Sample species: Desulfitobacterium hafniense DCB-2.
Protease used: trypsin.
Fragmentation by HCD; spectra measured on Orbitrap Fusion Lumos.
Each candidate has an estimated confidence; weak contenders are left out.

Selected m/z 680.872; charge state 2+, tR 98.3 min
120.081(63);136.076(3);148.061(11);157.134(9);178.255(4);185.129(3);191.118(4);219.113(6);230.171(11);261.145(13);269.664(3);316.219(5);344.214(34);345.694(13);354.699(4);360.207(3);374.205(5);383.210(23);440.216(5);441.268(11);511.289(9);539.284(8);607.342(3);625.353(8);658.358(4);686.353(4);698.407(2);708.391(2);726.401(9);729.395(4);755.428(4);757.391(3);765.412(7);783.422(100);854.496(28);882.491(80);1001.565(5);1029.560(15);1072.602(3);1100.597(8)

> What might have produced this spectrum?
[TMT6plex]-NPPSTGVFALE
Confidence: secure

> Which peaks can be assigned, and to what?
ion	m/z
Imm-F	120.081
y1	148.061
AL-CO internal	157.134
AL internal	185.129
FA-CO internal	191.118
FA internal	219.113
tag ion	230.171
y2	261.145
a1	316.219
b1	344.214
PPSTG internal	440.216
b2	441.268
PPSTGV internal	539.284
b4-H2O	607.342
b4	625.353
a5	698.407
b5-H2O	708.391
b5	726.401
a6	755.428
b6-H2O	765.412
b6	783.422
a7	854.496
b7	882.491
a8	1001.565
b8	1029.560
a9	1072.602
b9	1100.597